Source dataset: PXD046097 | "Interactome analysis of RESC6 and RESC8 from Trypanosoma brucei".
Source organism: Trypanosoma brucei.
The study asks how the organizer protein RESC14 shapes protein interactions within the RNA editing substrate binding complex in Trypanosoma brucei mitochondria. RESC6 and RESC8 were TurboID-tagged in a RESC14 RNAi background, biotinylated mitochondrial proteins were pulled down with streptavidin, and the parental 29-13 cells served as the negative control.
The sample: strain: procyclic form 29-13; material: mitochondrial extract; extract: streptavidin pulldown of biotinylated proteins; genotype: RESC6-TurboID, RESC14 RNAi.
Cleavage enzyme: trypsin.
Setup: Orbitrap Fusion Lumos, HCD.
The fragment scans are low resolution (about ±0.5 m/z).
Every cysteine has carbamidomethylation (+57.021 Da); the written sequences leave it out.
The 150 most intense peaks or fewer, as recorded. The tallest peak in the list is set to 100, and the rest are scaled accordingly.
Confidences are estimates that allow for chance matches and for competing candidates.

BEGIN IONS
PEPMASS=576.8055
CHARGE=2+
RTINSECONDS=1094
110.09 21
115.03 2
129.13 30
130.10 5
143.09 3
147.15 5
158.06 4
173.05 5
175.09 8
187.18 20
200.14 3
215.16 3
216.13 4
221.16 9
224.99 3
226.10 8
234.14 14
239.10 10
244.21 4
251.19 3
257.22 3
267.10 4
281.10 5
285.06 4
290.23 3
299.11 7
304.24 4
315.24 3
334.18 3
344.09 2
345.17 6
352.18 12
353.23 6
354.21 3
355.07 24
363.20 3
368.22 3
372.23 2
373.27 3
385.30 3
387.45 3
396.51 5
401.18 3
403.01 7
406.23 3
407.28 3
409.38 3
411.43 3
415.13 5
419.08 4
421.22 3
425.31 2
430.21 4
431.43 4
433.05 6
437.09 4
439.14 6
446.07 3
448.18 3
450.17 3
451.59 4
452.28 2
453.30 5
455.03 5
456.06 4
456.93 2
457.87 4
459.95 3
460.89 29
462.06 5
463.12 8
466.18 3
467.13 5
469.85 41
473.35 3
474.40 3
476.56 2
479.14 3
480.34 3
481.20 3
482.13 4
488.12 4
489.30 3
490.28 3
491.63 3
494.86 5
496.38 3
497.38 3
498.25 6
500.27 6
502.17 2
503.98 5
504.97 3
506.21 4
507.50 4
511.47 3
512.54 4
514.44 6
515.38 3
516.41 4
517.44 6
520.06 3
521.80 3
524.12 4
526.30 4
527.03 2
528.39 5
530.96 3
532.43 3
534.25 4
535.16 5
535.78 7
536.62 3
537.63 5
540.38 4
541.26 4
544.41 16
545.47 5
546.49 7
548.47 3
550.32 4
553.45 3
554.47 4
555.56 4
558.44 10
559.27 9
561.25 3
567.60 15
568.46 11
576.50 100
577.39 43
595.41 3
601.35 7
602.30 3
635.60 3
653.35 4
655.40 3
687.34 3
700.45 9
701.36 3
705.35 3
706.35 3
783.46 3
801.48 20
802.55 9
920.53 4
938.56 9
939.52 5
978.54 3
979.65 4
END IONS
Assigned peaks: 469.85 is y8++; 129.13 is y1-H2O; 110.09 is immonium H; 801.48 is y7; 187.18 is a2; 567.60 is prec-H2O++; 234.14 is y2; 352.18 is b3; 700.45 is y6; 938.56 is y8; 802.55 is y7 isotope; 601.35 is y5; 500.27 is y4; 453.30 is b4; 939.52 is y8 isotope; 147.15 is y1; 653.35 is b6; 920.53 is y8-H2O; 701.36 is y6 isotope; 334.18 is b3-H2O; 215.16 is b2; 783.46 is y7-H2O; 363.20 is y3; 602.30 is y5 isotope; 425.31 is a4
Interpretation: TLHTVTHESK - 99%
Modified residues: none
Formula: C49H81N15O17
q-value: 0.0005
Protein: ATPase, putative (Tb07.21H15.520, Q57XR3)
Residues: 161-170
Order taken from the database: T1-L2